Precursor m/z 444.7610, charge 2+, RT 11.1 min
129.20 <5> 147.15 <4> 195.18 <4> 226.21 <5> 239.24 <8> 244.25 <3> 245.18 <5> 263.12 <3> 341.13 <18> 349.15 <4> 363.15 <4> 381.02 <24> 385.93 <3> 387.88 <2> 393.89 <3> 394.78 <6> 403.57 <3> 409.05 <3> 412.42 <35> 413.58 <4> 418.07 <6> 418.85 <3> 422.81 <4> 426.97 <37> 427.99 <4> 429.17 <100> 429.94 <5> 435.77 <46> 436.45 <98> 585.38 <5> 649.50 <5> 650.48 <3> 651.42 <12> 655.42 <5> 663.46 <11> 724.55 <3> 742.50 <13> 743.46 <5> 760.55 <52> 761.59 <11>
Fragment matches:
147.15  y1 +K
349.15  y3 +TT
663.46  y6 +SQV
760.55  y7 +P
381.02  y7^2
226.21  b2 +KP
742.50  b7
129.20  y1-18
724.55  b7-18
435.77  p-18^2
761.59  y7 iso1
Peptide: KPSQVTTK - probable, 90%
Elemental formula: C38H69N11O13; Calculated mass: 887.5076 Da; Precursor error: -0.2 ppm; Matched intensity: 31%; Bonds covered: 4 of 7; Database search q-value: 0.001; From protein: Glutamyl-tRNA(Gln) amidotransferase subunit B, mitochondrial (Gatb, Q99JT1); Location: 174-181; Species: Mus musculus

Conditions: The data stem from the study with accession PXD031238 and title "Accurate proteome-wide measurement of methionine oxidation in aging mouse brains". Sample: Mus musculus. The study presents a stable-isotope (16O/18O hydrogen peroxide) blocking method, MobB, to quantify low in vivo methionine oxidation proteome-wide. It was applied to brain cortices of young (6 months) and old (20 months) male mice, three animals per age, with isotope titration points and technical replicates. Recorded for this sample: strain: C57BL/6; material: brain cortex. Protein cleavage by trypsin. Instrument: Orbitrap Fusion Lumos (fragmentation by CID). MS2 resolution: low (0.5 m/z tolerance).